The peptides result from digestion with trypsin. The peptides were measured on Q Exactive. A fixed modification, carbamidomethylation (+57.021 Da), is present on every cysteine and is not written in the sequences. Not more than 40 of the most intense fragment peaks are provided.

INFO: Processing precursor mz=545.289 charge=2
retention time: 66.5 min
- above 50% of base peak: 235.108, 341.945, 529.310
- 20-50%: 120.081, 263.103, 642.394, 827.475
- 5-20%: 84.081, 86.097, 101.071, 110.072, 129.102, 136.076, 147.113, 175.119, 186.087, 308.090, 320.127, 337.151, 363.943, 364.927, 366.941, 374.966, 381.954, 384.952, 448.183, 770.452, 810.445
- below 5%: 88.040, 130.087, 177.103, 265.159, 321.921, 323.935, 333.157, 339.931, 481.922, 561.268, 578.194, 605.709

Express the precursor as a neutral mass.
From (m/z − 1.00728) × 2 we get 1088.563 Da.

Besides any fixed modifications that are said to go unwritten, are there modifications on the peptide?
No reportable modification.

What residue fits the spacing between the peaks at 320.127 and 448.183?
Gap: 128.056 | Match: glutamine (Q) | Residue mass: 128.059

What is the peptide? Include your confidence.
1. DFGQLPASVR	confident

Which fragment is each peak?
[(175.12, "y1"), (529.31, "y5"), (265.16, "y5++"), (642.39, "y6"), (770.45, "y7"), (827.48, "y8"), (263.10, "b2"), (320.13, "b3"), (448.18, "b4"), (561.27, "b5"), (810.45, "y8-NH3"), (88.04, "a1"), (235.11, "a2"), (186.09, "internal GQ"), (333.16, "internal FGQ"), (86.10, "imm(L/I)"), (101.07, "imm(Q)"), (120.08, "imm(F)")]

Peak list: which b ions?
b2, b3, b4 and b5.

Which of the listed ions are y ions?
y1, y5, y6, y7 and y8.

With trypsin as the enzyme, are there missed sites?
None present.